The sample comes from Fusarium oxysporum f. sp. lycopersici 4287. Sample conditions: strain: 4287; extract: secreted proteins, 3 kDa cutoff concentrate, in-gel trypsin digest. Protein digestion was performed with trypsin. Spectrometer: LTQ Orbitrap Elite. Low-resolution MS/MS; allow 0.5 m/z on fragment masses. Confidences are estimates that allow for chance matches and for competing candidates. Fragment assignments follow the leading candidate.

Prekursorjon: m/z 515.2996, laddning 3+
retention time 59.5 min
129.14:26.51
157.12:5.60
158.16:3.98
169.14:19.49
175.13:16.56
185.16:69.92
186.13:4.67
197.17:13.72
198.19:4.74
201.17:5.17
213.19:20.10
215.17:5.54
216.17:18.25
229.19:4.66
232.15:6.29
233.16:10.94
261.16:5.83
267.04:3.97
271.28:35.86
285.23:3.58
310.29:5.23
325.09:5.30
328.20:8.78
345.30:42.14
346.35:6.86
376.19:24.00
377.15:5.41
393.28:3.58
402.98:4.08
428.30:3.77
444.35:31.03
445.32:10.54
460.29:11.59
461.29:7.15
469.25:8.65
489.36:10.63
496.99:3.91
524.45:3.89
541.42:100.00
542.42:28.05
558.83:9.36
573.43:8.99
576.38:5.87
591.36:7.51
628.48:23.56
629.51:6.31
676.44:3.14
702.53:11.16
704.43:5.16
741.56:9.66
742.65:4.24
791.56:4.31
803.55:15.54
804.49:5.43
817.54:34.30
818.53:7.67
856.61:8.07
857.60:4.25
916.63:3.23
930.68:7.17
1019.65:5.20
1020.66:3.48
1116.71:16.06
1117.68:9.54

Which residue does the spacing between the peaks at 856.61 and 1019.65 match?
The step is 163.04; tyrosine (Y) has residue mass 163.06 and matches it.

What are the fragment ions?
175.13 y1 +R; 232.15 y2 +G; 345.30 y3 +L; 444.35 y4 +V; 541.42 y5 +P; 271.28 y5++; 628.48 y6 +S; 741.56 y7 +L; 856.61 y8 +D; 1019.65 y9 +Y; 1116.71 y10 +P; 558.83 y10++; 213.19 b2 +LV; 428.30 b4 +SK; 803.55 b7 +PYD; 916.63 b8 +L; 328.20 y3-NH3; 524.45 y5-NH3; 393.28 b7-H2O++; 591.36 b11-H2O++; 676.44 b13-H2O++; 185.16 a2; 445.32 y4 iso1; 542.42 y5 iso1; 629.51 y6 iso1; 742.65 y7 iso1; 804.49 b7 iso1; 857.60 y8 iso1; 1020.66 y9 iso1; 1117.68 y10 iso1

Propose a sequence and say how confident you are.
LVSKPYDLSPVLGR [99%]

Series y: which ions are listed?
y1, y2, y3, y4, y5, y6, y7, y8, y9 and y10.

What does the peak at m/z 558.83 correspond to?
That peak, m/z 558.83, is y10++: the last 10 residues (PYDLSPVLGR), charge 2+.